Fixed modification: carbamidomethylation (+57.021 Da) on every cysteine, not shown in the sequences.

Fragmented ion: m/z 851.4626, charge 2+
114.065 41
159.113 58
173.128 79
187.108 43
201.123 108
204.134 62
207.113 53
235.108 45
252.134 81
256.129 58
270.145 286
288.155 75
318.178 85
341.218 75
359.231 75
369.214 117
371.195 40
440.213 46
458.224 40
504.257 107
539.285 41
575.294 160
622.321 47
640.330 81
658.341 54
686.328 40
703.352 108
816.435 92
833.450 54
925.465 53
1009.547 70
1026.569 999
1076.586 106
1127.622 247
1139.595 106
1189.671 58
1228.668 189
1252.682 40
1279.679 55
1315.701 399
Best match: LSSVSTTPLLQAWNGK
Assignment confidence: 0.99
Chemical formula: C76H124N20O24 | Precursor mass error: +0.5 ppm | Backbone bonds with an ion: 11 of 15 | Neutral mass: 1700.911 Da
What each peak is: 173.128 = a2 | 187.108 = y2-NH3 | 201.123 = b2 | 204.134 = y2 | 270.145 = b3-H2O | 288.155 = b3 | 318.178 = y3 | 369.214 = b4-H2O | 504.257 = y4 | 686.328 = y6-NH3 | 703.352 = y6 | 816.435 = y7 | 1009.547 = y9-NH3 | 1026.569 = y9 | 1127.622 = b11 | 1228.668 = y11 | 1315.701 = y12

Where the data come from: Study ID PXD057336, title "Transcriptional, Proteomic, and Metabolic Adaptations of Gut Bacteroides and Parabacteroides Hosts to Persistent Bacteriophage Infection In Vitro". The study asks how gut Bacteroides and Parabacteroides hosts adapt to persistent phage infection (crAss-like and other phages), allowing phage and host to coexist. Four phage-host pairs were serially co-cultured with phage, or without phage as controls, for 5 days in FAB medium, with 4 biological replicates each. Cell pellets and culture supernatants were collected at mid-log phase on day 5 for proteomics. Proteins were digested with trypsin. Instrument: Orbitrap Exploris 480; fragmentation: HCD.